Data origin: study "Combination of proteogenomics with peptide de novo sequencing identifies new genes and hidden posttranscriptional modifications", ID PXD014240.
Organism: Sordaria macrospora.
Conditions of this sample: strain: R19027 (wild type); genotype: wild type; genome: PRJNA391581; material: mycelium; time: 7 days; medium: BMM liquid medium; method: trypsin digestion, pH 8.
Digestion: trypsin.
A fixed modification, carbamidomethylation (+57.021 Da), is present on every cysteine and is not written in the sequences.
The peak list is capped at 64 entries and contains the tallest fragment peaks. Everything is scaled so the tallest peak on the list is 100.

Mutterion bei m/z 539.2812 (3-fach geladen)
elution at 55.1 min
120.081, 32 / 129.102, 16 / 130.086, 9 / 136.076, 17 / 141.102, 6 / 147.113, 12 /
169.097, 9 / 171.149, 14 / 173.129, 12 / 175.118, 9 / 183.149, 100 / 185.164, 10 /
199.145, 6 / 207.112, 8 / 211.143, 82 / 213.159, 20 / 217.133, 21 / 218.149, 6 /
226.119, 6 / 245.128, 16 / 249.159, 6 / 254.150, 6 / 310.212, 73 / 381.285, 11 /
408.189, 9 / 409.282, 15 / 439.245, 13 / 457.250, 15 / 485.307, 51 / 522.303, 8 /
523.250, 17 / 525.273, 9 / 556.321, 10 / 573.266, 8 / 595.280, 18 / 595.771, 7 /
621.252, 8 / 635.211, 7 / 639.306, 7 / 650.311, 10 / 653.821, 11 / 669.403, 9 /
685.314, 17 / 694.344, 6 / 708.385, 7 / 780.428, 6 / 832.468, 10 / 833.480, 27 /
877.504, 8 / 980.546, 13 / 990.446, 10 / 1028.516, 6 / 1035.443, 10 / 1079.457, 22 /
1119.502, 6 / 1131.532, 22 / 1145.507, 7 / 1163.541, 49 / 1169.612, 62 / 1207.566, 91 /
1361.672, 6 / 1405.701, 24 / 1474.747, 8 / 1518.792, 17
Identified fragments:
ion	m/z
y1-H2O	129.102
y1-NH3	130.086
internal PA-CO	141.102
y1	147.113
internal PA	169.097
internal VV-CO	171.149
a2	183.149
internal LV-CO	185.164
internal VV	199.145
b2	211.143
internal LV	213.159
y2	218.149
internal VPG	254.150
b3	310.212
a4	381.285
b4	409.282
y5	485.307
y12-H2O^2	595.280
y12-NH3^2	595.771
y6-NH3	621.252
y13^2	653.821
y14-H2O^2	694.344
b11	1131.532
y12	1207.566
y14	1405.701
y15	1518.792
Match: PLVVPGVTTNDPAVAK with a calcium ion in place of two protons (+37.947 Da); the site is not settled [low, 40%]
Precursor neutral mass: 1614.822 Da